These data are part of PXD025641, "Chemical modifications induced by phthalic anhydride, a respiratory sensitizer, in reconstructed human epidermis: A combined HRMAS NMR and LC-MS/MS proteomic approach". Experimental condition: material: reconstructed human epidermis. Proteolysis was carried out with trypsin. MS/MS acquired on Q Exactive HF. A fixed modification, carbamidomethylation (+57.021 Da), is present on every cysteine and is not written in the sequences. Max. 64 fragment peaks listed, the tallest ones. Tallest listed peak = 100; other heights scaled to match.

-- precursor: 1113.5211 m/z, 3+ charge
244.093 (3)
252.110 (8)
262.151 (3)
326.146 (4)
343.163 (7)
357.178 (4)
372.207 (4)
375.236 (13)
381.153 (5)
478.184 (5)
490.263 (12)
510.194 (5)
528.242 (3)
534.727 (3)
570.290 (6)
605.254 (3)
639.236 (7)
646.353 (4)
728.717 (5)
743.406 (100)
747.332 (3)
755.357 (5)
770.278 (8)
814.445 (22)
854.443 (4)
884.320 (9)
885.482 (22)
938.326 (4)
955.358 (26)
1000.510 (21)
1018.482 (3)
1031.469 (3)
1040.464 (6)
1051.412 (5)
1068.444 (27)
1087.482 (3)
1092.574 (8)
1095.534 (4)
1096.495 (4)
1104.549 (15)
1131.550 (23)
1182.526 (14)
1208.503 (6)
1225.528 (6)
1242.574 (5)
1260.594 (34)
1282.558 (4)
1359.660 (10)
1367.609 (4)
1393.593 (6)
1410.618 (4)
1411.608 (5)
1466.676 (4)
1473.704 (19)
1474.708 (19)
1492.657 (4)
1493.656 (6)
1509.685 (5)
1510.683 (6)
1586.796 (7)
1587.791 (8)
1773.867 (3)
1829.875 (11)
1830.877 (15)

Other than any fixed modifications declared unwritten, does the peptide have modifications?
Yes. Mods: citrullination on R10.

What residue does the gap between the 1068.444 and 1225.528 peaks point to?
Observed 157.084, residue mass 157.085, matched to arginine (R) with citrullination.

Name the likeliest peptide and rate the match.
#1 NHEEEMNALR(cit)GQVGGEINVEMDAAPGVDLSR (90%)

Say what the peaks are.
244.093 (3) GGE internal
252.110 (8) b2+
262.151 (3) y2+
326.146 (4) ?
343.163 (7) NVE internal
357.178 (4) EIN internal
372.207 (4) y7++
375.236 (13) y3+
381.153 (5) b3+
478.184 (5) b8++
490.263 (12) y4+
510.194 (5) b4+
528.242 (3) ?
534.727 (3) b9++
570.290 (6) ?
605.254 (3) ?
639.236 (7) b5+
646.353 (4) y6+
728.717 (5) ?
743.406 (100) y7+
747.332 (3) ?
755.357 (5) ?
770.278 (8) b6+
814.445 (22) y8+
854.443 (4) ?
884.320 (9) b7+
885.482 (22) y9+
938.326 (4) b8-NH3+
955.358 (26) b8+
1000.510 (21) y10+
1018.482 (3) ?
1031.469 (3) b19-NH3++
1040.464 (6) ?
1051.412 (5) b9-NH3+
1068.444 (27) b9+
1087.482 (3) ?
1092.574 (8) ?
1095.534 (4) ?
1096.495 (4) ?
1104.549 (15) ?
1131.550 (23) y11+
1182.526 (14) ?
1208.503 (6) b10-NH3+
1225.528 (6) b10+
1242.574 (5) y12-H2O+
1260.594 (34) y12+
1282.558 (4) b11+
1359.660 (10) y13+
1367.609 (4) ?
1393.593 (6) b12-NH3+
1410.618 (4) b12+
1411.608 (5) ?
1466.676 (4) ?
1473.704 (19) y14+
1474.708 (19) y14+ iso1
1492.657 (4) b13-NH3+
1493.656 (6) b13-NH3+ iso1
1509.685 (5) b13+
1510.683 (6) b13+ iso1
1586.796 (7) y15+
1587.791 (8) y15+ iso1
1773.867 (3) ?
1829.875 (11) y18+
1830.877 (15) y18+ iso1

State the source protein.
Keratin, type I cytoskeletal 17 (KRT17, Q04695), residues 221 to 251.

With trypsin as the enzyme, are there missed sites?
No site was missed.

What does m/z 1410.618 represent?
m/z 1410.618 is b12+: the first 12 residues (NHEEEMNALRGQ), charge 1+.